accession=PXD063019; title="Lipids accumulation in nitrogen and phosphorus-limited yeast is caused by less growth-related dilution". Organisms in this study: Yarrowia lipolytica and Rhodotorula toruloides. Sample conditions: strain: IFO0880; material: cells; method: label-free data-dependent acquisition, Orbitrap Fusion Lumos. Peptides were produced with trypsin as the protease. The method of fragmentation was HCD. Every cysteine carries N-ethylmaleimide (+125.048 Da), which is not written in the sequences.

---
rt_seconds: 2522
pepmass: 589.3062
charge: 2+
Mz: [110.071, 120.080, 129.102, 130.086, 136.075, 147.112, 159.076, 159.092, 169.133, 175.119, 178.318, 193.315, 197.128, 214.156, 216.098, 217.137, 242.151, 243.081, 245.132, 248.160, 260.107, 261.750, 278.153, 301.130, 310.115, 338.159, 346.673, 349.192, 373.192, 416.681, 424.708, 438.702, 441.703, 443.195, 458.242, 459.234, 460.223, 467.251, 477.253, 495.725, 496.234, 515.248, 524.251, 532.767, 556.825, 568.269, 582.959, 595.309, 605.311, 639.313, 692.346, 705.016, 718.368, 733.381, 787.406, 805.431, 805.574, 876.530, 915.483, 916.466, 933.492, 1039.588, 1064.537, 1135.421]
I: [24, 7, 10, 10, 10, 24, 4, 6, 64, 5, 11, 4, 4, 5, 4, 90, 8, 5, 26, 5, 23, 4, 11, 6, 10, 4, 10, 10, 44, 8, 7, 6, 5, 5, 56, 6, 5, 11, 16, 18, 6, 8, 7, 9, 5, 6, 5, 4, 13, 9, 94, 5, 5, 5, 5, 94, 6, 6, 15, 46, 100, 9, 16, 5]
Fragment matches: y(1) (147.11), y(2) (278.15), y(3) (349.19), y(4) (477.25), y(5) (605.31), y(6) (692.35), y(6) 2+ (346.67), y(7) (805.43), y(8) (933.49), y(8) 2+ (467.25), y(9) (1064.54), y(9) 2+ (532.77), b(2) (245.13), b(3) (373.19), y(1)-H2O (129.10), y(1)-NH3 (130.09), y(4)-NH3 (460.22), y(6)-NH3 2+ (338.16), y(7)-H2O (787.41), y(8)-H2O (915.48), y(8)-NH3 (916.47), y(8)-H2O 2+ (458.24), y(9)-NH3 2+ (524.25), a(2) (217.14), QL-CO internal (214.16), SQ internal (216.10), QL internal (242.15), MQ internal (260.11)
Call: LMQLSQQAMK
Reliability: near certain
Matched intensity: 71%
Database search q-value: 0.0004
Order not fixed by the main ion series: none